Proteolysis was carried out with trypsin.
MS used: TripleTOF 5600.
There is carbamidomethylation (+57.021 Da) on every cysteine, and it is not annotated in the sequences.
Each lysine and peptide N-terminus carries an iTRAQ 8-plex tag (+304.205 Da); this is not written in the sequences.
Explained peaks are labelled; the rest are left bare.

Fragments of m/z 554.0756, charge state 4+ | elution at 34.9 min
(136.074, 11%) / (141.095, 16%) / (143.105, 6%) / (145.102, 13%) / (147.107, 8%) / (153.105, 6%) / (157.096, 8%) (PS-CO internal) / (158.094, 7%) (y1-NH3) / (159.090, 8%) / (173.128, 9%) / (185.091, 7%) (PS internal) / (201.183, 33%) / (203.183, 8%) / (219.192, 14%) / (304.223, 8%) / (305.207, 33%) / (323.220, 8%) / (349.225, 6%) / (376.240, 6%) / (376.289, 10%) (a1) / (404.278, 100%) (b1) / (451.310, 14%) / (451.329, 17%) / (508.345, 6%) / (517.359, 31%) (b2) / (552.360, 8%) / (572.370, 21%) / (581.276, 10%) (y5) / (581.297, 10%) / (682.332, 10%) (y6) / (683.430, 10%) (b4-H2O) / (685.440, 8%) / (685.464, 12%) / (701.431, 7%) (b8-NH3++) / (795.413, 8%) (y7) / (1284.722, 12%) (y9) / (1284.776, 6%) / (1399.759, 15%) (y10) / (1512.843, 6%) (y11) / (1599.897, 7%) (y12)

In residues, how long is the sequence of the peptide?
15 residues in total.

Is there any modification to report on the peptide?
Yes, namely deamidation on N6.

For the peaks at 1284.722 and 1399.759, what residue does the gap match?
A residue mass of 115.027, that of asparagine (N) with deamidation, matches the observed gap of 115.037.

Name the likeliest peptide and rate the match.
VLPSLN[+0.9840]GKLTGMAFR (98%)